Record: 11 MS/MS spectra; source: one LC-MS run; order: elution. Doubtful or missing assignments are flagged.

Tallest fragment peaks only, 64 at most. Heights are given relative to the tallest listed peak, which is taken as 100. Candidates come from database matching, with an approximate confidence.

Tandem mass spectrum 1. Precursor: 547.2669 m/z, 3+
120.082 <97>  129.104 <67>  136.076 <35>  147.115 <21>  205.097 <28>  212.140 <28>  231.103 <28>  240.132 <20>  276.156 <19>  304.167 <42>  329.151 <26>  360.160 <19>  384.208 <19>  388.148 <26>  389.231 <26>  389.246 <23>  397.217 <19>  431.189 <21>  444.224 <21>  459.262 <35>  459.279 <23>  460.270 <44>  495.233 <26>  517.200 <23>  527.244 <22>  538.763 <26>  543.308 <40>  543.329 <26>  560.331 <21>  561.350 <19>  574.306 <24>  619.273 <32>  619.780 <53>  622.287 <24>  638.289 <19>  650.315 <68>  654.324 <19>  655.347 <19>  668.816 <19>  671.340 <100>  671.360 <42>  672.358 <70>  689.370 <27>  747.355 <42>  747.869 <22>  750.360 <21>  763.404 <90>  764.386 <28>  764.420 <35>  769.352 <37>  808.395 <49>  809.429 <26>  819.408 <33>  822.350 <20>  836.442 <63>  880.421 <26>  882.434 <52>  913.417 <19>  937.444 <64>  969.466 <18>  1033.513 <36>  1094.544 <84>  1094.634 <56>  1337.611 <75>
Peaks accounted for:
imm(F) 120.082
b2 205.097
b3 304.167
y3-NH3 329.151
y4 459.262
y11 2+ 619.273
y6-NH3 654.324
y12 2+ 668.816
y6 671.340
y7 808.395
Peptide matches:
1. FGVVDNEAHPDIGNR (good, 85%)

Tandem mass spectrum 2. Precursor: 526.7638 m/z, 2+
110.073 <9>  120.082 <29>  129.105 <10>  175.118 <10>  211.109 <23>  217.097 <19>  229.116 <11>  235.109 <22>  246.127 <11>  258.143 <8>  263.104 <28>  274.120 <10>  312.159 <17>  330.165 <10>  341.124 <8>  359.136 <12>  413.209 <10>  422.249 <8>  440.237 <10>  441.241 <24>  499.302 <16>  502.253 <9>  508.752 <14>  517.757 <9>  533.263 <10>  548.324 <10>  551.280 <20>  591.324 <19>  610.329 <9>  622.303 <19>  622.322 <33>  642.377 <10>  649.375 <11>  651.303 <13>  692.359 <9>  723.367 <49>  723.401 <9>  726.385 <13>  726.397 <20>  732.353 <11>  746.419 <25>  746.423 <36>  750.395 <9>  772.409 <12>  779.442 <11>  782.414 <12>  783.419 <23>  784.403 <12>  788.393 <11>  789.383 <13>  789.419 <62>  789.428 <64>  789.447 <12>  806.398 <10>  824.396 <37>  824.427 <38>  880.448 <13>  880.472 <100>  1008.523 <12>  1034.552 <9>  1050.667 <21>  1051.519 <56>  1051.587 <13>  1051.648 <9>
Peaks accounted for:
imm(F) 120.082
b2-H2O 211.109
b2 229.116
y2-NH3 258.143
b3-H2O 312.159
b3 330.165
b4-H2O 413.209
b5 502.253
prec-H2O 2+ 517.757
y4-H2O 533.263
y4 551.280
y5 622.322
y6 723.367
y7-H2O 806.398
y7 824.427
Peptide matches:
1. [Acetyl]-SVTTAEFQK (fair, 65%)

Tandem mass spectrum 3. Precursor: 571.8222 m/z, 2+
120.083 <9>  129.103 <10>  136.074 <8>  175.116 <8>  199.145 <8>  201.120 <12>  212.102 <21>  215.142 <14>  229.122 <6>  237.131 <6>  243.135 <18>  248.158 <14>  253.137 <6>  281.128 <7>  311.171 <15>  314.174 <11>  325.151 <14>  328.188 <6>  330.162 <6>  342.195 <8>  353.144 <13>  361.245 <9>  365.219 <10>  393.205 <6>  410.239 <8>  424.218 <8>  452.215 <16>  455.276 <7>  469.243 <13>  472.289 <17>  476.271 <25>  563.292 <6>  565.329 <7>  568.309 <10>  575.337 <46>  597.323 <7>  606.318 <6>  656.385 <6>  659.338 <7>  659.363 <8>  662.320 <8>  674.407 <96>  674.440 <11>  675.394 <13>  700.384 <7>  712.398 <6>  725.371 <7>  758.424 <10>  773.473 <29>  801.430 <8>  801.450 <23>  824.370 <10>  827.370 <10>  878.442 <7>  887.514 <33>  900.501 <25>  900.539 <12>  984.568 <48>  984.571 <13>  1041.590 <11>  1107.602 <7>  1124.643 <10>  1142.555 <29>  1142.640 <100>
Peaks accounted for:
y1-H2O 129.103
y2 248.158
b4-NH3 353.144
y7 773.473
y8 887.514
y9 984.571
y10 1041.590
prec 1142.640
Peptide matches:
1. TGPNIVVDVTK (fair, 75%)
2. TGPNVIVDVTK (speculative, 15%)
The order of two neighbouring residues is in doubt.

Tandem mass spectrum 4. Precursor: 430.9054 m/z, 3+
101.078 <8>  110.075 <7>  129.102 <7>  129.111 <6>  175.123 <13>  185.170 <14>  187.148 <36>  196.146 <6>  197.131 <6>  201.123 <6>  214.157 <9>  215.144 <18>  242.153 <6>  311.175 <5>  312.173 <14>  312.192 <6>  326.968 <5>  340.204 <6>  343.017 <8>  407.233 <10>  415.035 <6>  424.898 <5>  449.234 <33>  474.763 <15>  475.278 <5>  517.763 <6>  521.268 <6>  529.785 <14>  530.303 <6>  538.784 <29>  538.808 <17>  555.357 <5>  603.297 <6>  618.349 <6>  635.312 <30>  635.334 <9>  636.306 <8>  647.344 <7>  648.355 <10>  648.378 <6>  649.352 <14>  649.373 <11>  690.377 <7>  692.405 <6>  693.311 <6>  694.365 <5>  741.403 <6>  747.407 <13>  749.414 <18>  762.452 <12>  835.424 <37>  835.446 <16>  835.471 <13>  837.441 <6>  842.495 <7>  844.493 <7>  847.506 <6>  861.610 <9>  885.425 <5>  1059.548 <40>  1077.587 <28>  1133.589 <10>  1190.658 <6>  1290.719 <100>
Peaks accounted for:
imm(R) 129.111
a2 187.148
b2-H2O 197.131
y2 312.173
prec-H2O 3+ 424.898
y3 449.234
y7 2+ 474.763
y8-H2O 2+ 529.785
y8 2+ 538.784
y4 635.312
y6 835.424
y8-NH3 1059.548
Peptide matches:
1. TLQISLWHHR (good, 90%)

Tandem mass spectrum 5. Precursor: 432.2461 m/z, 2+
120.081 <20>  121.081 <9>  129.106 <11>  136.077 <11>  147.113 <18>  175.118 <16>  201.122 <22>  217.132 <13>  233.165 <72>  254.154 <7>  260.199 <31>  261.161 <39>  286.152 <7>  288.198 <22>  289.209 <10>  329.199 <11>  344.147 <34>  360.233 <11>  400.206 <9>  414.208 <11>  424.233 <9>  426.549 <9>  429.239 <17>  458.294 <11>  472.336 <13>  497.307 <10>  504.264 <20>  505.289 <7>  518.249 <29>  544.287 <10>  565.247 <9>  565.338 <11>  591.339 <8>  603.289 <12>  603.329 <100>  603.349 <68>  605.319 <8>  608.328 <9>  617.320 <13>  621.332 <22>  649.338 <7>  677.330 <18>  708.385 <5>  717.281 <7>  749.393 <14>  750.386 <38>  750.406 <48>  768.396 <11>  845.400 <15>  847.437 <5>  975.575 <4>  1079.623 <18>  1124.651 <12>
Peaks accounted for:
imm(F) 120.081
y1 147.113
a2 233.165
y2 260.199
b2 261.161
internal VED 344.147
b3 360.233
y4 504.264
y5 603.329
y6 750.406
Peptide matches:
1. LFVEDLK (fair, 65%)

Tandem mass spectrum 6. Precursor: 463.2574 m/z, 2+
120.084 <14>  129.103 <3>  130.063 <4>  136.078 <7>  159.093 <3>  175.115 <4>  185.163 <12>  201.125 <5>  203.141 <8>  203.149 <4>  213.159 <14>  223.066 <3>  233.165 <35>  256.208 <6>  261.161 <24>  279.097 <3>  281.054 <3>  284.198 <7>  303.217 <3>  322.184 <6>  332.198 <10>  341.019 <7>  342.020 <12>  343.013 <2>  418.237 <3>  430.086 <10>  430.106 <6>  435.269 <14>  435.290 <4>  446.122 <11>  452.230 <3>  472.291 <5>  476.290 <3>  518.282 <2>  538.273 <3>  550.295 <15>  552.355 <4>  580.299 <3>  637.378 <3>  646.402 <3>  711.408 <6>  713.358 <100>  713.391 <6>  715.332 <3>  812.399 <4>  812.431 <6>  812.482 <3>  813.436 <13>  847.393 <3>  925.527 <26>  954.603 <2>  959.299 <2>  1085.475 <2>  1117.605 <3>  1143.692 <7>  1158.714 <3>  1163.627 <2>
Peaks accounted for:
a2 185.163
b2 213.159
y2 322.184
y3 435.269
y4 550.295
y5 713.358
y6 812.431
Peptide matches:
1. IVYDIFR (good, 90%)

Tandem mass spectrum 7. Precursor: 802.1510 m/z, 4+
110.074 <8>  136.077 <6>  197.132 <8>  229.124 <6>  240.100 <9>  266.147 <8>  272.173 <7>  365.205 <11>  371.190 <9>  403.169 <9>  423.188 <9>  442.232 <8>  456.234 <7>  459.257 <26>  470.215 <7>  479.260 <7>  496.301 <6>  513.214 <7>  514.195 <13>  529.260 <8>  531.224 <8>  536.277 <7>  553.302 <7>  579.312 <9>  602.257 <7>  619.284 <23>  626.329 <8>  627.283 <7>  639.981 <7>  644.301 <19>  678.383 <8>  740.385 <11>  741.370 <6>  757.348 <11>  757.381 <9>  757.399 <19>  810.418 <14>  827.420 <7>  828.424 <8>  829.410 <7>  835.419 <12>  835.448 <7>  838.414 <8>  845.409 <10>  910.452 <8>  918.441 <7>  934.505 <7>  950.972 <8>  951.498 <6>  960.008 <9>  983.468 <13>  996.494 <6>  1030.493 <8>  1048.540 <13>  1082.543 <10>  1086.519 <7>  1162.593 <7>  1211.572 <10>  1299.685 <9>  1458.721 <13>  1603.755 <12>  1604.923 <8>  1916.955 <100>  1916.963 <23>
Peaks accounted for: none
Peptide matches: unknown

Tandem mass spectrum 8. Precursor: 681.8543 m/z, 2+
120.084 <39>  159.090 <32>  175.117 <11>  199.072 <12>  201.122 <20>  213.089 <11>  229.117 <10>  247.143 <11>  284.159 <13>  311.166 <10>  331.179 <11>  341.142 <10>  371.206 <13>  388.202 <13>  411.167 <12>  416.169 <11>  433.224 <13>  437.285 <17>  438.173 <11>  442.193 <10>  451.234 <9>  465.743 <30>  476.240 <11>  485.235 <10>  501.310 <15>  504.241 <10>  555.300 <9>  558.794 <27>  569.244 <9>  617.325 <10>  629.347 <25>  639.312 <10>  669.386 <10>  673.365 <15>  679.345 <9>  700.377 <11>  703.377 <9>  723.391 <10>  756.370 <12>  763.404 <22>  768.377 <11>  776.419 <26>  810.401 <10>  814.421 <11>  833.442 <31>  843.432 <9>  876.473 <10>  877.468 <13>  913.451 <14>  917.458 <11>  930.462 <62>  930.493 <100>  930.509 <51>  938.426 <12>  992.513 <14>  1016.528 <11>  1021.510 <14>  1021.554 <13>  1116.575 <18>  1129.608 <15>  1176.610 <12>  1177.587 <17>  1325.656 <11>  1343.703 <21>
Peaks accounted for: none
Peptide matches: none found

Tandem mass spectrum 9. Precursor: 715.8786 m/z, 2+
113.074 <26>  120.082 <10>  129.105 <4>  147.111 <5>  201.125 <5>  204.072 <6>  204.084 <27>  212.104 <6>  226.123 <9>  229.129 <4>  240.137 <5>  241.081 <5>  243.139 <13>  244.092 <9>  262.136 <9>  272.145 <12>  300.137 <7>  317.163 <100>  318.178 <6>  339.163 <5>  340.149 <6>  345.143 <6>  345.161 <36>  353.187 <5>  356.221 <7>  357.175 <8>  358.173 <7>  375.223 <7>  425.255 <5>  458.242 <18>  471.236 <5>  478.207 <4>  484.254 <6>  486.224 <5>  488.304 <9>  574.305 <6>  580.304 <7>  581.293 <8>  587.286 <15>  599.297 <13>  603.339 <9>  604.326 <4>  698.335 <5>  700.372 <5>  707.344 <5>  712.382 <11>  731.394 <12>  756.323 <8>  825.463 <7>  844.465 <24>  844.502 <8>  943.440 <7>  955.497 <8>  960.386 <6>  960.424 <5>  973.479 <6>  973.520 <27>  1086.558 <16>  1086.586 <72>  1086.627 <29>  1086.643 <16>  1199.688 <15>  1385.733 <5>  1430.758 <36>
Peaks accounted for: none
Peptide matches: no peptide assigned

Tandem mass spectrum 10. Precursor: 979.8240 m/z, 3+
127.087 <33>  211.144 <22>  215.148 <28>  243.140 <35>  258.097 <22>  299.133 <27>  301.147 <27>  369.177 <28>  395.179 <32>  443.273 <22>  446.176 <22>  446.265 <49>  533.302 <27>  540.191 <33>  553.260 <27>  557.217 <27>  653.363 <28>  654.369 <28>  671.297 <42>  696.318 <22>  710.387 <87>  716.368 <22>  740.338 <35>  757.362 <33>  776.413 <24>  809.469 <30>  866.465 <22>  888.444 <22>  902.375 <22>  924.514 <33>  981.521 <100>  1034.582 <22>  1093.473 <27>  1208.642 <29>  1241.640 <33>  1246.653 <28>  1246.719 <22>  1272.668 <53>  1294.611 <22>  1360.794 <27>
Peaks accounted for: none
Peptide matches: not identified

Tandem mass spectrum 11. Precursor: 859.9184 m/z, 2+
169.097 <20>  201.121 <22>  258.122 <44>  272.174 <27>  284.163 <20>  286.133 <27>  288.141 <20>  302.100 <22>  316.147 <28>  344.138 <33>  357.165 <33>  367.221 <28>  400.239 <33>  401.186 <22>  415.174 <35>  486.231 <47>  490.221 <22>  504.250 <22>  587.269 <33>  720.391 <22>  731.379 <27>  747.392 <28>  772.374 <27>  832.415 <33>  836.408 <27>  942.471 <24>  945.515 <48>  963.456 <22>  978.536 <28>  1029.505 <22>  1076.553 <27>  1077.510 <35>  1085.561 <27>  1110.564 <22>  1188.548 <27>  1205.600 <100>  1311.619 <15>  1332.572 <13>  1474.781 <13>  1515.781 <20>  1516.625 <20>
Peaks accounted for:
a2 201.121
a3 316.147
b4 415.174
internal AVEW 486.231
y6 731.379
y7 832.415
y8 945.515
y9 1076.553
y10-NH3 1188.548
y10 1205.600
Peptide matches:
1. LDDAVEMLTAAVEWR (good, 90%)

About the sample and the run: Organism: Taenia hydatigena. The study compares the proteomes of two parts of the larval cyst (Cysticercus tenuicollis) of the canine tapeworm Taenia hydatigena: the scolex (CS) and the cyst without the scolex (CWS). The cysts were collected from the mesentery of slaughtered sheep and profiled by label-free LC-MS/MS, with selected proteins validated by Western blotting. Digestion enzyme: trypsin. Instrument for these spectra: TripleTOF 5600.